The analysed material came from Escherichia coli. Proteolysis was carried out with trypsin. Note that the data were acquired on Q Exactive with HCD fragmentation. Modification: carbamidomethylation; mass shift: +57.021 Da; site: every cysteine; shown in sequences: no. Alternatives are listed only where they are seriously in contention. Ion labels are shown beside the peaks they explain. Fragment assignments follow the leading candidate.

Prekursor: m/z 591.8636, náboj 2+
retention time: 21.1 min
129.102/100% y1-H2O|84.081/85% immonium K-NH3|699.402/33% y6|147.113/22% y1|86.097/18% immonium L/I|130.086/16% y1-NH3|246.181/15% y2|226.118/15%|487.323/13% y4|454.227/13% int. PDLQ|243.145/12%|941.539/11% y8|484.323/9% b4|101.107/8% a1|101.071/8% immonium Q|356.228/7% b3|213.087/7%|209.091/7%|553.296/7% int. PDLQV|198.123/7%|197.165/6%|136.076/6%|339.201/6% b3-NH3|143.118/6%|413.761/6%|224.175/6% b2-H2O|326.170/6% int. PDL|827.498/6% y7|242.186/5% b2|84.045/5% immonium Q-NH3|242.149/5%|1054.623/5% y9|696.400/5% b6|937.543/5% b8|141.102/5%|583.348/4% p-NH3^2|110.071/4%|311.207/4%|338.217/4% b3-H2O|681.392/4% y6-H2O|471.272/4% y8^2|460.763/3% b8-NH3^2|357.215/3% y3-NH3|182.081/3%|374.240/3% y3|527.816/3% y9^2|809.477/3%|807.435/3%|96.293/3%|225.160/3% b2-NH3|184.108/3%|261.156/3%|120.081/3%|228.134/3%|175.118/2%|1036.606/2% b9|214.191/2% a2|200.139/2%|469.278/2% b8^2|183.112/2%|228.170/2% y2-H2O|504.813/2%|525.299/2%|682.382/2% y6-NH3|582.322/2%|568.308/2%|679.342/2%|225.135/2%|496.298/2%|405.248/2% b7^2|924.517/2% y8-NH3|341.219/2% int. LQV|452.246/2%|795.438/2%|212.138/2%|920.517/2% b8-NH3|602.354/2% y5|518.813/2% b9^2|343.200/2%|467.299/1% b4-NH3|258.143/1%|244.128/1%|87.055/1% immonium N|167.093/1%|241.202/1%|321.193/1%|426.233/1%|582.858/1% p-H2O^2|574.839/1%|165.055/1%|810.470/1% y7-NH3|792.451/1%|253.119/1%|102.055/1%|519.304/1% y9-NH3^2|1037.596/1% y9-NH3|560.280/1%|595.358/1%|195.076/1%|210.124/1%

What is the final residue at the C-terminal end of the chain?
Lysine, i.e. K.

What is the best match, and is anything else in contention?
KLNKPDLQVK, probability 99%

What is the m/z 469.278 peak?
Ion: b8^2. m/z: 469.278. Corresponds to the first 8 residues (KLNKPDLQ), charge 2+.

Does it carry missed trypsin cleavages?
1: after K1.